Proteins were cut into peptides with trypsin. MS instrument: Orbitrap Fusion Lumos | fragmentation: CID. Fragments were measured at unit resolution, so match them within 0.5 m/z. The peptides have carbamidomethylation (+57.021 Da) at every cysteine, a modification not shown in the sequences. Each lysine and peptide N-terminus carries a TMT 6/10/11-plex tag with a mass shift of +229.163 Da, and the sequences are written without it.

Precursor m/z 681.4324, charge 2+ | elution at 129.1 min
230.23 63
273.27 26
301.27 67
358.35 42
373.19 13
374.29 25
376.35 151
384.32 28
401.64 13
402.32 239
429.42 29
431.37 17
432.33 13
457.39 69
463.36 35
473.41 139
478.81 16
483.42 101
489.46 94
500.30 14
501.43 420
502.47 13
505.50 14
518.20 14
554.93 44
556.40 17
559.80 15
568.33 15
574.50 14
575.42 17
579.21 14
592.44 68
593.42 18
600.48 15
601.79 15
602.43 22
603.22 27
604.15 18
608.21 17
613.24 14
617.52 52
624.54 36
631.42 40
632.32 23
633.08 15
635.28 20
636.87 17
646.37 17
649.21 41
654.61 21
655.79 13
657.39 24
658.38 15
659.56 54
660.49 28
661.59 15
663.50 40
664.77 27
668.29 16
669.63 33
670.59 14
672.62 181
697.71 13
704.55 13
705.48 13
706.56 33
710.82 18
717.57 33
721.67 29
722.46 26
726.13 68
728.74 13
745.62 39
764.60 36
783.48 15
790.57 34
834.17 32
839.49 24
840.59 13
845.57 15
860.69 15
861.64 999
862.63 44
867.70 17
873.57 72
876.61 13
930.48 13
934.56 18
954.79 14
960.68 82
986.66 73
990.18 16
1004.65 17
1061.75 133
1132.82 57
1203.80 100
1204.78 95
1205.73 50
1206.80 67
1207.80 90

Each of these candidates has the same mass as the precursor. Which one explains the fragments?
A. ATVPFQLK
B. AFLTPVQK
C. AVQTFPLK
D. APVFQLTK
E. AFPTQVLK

Choice A, ATVPFQLK.

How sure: high, 99%
Peak identities:
861.64,y5
501.43,b3
402.32,b2
672.62,precursor-H2O 2+
376.35,y1
473.41,a3
1061.75,y7
483.42,b3-H2O
489.46,y2
960.68,y6
986.66,b7
873.57,b6
301.27,b1
617.52,y3
862.63,y5 isotope
358.35,y1-H2O
745.62,b5
764.60,y4
717.57,a5
384.32,b2-H2O
273.27,a1
374.29,a2
502.47,b3 isotope